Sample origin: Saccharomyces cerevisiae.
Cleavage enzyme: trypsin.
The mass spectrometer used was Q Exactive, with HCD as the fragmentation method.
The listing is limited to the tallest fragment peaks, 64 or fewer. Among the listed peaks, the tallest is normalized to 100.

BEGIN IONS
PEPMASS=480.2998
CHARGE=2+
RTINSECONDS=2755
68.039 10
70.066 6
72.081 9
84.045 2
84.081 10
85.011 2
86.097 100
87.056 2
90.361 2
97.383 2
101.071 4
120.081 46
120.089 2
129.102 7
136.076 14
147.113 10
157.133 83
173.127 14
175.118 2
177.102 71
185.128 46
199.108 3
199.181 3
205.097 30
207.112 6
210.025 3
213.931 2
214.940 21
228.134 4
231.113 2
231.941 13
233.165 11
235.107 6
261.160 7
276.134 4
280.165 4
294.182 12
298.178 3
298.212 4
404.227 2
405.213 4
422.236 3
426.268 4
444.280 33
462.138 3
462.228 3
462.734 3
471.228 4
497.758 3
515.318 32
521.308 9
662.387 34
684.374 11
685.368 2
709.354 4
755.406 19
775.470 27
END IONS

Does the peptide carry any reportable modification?
Nope.

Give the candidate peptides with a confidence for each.
AIIFAPTVK - very high

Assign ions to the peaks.
147.113 [y1], 444.280 [y4], 515.318 [y5], 662.387 [y6], 775.470 [y7], 185.128 [b2], 298.212 [b3], 129.102 [y1-H2O], 426.268 [y4-H2O], 157.133 [a2], 199.108 [internal PT], 233.165 [internal IF-CO], 261.160 [internal IF], 280.165 [internal PTV-H2O], 298.178 [internal PTV], 70.066 [imm P], 72.081 [imm V], 84.081 [imm K-NH3], 86.097 [imm L/I], 120.081 [imm F]
Probably mixed in: GFAYVQFK/2 at m/z 480.25, with 205.097 [b2], 276.134 [b3], 294.182 [y2], 422.236 [y3], 521.308 [y4], 684.374 [y5], 755.406 [y6]